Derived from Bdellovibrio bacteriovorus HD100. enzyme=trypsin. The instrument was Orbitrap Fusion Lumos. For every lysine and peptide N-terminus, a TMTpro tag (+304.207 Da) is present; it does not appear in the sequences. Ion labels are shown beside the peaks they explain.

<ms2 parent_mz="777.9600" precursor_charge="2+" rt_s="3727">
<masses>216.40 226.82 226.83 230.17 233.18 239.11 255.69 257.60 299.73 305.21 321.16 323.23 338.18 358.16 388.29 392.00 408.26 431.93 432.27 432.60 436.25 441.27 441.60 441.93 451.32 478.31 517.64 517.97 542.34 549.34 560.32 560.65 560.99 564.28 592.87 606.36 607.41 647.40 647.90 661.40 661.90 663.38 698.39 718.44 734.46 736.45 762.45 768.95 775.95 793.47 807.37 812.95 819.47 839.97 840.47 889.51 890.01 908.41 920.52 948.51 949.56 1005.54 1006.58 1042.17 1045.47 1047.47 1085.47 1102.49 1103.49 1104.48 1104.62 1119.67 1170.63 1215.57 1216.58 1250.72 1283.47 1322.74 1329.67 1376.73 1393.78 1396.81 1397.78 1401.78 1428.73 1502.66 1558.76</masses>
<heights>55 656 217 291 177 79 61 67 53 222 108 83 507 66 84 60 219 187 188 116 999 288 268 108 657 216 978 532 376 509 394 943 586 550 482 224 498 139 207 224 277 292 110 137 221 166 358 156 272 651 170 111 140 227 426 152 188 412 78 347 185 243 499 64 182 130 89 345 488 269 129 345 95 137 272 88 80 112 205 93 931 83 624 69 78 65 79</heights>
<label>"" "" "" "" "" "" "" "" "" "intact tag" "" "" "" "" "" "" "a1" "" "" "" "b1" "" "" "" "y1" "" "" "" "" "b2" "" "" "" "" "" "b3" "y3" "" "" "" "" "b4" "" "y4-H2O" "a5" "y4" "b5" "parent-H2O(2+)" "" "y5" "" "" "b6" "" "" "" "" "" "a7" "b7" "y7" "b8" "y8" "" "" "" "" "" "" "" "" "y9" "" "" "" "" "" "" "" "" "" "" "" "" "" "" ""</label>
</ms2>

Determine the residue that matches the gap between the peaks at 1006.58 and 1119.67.
Subtraction gives 113.09, which matches the residue mass of leucine or isoleucine (L/I) (113.08).

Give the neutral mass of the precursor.
By the relation M = (m/z − 1.00728) × 2, M is 1553.905 Da.

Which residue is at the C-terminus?
K = lysine.

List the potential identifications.
MIGGVGEGVK (0.99)
Likely interfering peptide: KFAQTHIDEVIIGHTNEPEYR [z=4] - 338.18 y2, 564.28 y4, 807.37 y6, 908.41 y7, 1045.47 y8, 1102.49 y9, 1215.57 y10